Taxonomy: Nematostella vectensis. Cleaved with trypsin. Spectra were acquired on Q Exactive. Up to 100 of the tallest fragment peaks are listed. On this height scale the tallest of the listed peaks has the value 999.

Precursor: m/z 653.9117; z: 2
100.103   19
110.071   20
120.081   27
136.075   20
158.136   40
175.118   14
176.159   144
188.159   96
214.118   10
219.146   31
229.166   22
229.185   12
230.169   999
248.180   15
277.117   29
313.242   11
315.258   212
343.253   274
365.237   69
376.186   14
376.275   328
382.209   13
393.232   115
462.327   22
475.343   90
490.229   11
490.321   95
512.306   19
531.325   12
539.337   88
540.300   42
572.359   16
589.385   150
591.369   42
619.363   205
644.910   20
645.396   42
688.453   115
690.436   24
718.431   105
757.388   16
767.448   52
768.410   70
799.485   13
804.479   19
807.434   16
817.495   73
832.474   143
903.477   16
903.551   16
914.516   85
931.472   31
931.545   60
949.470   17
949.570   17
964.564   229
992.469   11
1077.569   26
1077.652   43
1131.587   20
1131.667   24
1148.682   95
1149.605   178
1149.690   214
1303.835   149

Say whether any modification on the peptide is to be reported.
Yes, specifically a TMT 6/10/11-plex tag on the N-terminus and a TMT 6/10/11-plex tag on K7.

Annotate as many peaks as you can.
376.275 y1 +K(tmt)
475.343 y2 +V
589.385 y3 +N
688.453 y4 +V
817.495 y5 +E
964.564 y6 +F
343.253 b1 +(tmt)-I
490.321 b2 +F
619.363 b3 +E
718.431 b4 +V
832.474 b5 +N
931.545 b6 +V
572.359 y3-NH3
799.485 y5-H2O
914.516 b6-NH3
315.258 a1
462.327 a2
591.369 a3
690.436 a4
804.479 a5
903.551 a6
645.396 p-NH3²⁺
214.118 int. VN
277.117 int. FE
376.186 int. FEV
490.229 int. FEVN
120.081 Imm-F
230.169 intact tag

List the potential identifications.
(tmt)-IFEVNVK(tmt)
Confidence: very strong, 99%

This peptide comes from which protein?
Dehydrogenase/reductase SDR family member 4 (NEMVEDRAFT_v1g130952, A7STD1), residues 118 to 124.

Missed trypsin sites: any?
None were missed.

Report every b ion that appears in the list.
b1, b2, b3, b4, b5 and b6.